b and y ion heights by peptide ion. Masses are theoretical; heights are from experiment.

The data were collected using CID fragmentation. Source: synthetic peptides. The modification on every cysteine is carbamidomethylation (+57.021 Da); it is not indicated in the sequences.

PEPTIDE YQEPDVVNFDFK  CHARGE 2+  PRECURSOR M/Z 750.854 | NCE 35
292.129 25 b2+
294.181 5 y2+
385.198 1 y6++
409.208 4 y3+
421.172 28 b3+
434.732 1 y7++
492.245 1 y8++
518.225 5 b4+
540.772 2 y9++
556.277 5 y4+
605.293 5 y10++
633.251 4 b5+
670.320 16 y5+
732.320 12 b6+
769.388 15 y6+
831.388 11 b7+
868.456 18 y7+
945.431 4 b8+
983.483 7 y8+
1080.536 100 y9+
1092.500 3 b9+
1207.527 9 b10+
1209.579 47 y10+
1337.637 1 y11+
1354.595 2 b11+

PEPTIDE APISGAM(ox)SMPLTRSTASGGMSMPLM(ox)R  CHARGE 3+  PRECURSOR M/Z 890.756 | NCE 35
282.181 4 b3+
322.154 3 y2+
332.169 5 y5++
369.213 7 b4+
426.235 6 b5+
435.238 1 y3+
441.206 2 y7++
497.272 11 b6+
498.227 4 y9++
532.291 40 y4+
577.262 7 y11++
644.307 10 b7+
663.332 20 y5+
665.336 13 b13++
671.302 6 y13++
731.339 8 b8+
749.352 16 y14++
750.364 44 y6+
759.376 22 b15++
794.895 10 b16++
799.876 21 y15++
838.411 18 b17++
856.418 29 y16++
862.380 45 b9+
866.921 70 b18++
881.404 15 y7+
895.432 5 b19++
904.944 81 y17++
938.426 27 y8+
959.432 9 b10+
970.465 19 y18++
995.447 27 y9+
1004.468 34 b21++
1013.981 11 y19++
1069.989 12 b22++
1082.479 23 y10+
1087.498 34 y20++
1123.017 28 y21++
1151.528 60 y22++
1153.516 24 y11+
1173.564 5 b12+
1195.044 100 y23++
1248.575 3 b25++
1254.564 8 y12+
1329.665 2 b13+
1341.596 4 y13+
1416.697 1 b14+
1497.697 1 y14+
1517.745 3 b15+
1588.782 4 b16+
1675.814 1 b17+
1711.829 1 y16+
1920.898 1 b20+

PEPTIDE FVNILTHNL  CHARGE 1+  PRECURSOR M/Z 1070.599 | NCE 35
361.187 6 b3+
383.204 27 y3+
474.271 7 b4+
484.251 39 y4+
587.355 4 b5+
597.336 20 y5+
688.403 12 b6+
710.420 10 y6+
824.462 18 y7+
825.462 71 b7+
923.531 3 y8+
939.505 100 b8+

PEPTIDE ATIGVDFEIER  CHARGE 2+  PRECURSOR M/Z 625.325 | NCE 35
175.119 1 y1+
286.176 1 b3+
304.162 7 y2+
343.198 7 b4+
347.182 1 y5++
417.246 8 y3+
442.266 17 b5+
454.230 1 y7++
539.282 100 y9++
546.288 10 y4+
557.293 9 b6+
589.806 6 y10++
693.357 20 y5+
704.361 3 b7+
808.384 77 y6+
833.404 3 b8+
907.452 20 y7+
946.488 4 b9+
964.473 60 y8+
1075.531 3 b10+
1077.557 11 y9+